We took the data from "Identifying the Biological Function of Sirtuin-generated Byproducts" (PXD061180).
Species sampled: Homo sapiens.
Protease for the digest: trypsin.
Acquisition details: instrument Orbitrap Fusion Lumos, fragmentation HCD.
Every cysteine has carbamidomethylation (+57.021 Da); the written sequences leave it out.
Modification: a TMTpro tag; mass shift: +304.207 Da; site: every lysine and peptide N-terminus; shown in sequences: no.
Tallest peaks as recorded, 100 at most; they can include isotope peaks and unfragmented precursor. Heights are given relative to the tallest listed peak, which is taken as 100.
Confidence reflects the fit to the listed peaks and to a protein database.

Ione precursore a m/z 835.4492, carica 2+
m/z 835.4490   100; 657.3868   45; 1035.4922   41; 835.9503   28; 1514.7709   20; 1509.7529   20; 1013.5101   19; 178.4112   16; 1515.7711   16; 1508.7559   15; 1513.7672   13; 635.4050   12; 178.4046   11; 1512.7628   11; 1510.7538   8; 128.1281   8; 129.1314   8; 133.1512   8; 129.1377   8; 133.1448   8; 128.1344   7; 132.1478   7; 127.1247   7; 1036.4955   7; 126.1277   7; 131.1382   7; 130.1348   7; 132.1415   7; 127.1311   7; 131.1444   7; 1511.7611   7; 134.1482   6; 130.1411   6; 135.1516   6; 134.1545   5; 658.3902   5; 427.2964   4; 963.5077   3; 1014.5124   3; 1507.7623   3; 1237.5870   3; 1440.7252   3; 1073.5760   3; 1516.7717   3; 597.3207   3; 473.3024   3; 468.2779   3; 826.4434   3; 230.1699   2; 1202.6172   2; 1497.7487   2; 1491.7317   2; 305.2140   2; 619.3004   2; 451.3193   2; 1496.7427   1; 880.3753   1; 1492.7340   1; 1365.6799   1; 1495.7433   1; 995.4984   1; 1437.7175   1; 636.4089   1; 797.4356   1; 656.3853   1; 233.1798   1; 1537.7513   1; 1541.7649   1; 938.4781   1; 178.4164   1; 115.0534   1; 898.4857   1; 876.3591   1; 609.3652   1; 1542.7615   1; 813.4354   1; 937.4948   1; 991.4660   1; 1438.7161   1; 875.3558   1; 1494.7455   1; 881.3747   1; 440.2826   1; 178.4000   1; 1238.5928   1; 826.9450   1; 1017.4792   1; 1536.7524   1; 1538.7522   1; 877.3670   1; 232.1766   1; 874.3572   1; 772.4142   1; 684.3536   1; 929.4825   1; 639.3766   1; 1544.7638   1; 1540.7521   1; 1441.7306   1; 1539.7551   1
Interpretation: YESLTDPSK and a sodium ion in place of a proton (+21.982 Da), position not fixed by the fragments [good]
Precursor neutral mass: 1668.884 Da
Peak assignments: 451.3193 = y1, 635.4050 = y3, 772.4142 = y4, 1073.5760 = y7, 1202.6172 = y8, 468.2779 = b1, 597.3207 = b2, 684.3536 = b3, 797.4356 = b4, 898.4857 = b5, 1035.4922 = b6, 1017.4792 = b6-H2O, 440.2826 = a1, 826.4434 = p-H2O^2, 835.4490 = p^2, 305.2140 = whole tag, 126.1277 = tag reporter, 127.1247 = tag reporter, 127.1311 = tag reporter, 128.1281 = tag reporter, 128.1344 = tag reporter, 129.1314 = tag reporter, 129.1377 = tag reporter, 130.1348 = tag reporter, 130.1411 = tag reporter, 131.1382 = tag reporter, 131.1444 = tag reporter, 132.1415 = tag reporter, 132.1478 = tag reporter, 133.1448 = tag reporter, 133.1512 = tag reporter, 134.1482 = tag reporter, 134.1545 = tag reporter, 135.1516 = tag reporter, 636.4089 = y3+i, 826.9450 = p-H2O^2+i, 835.9503 = p^2+i, 1036.4955 = b6+i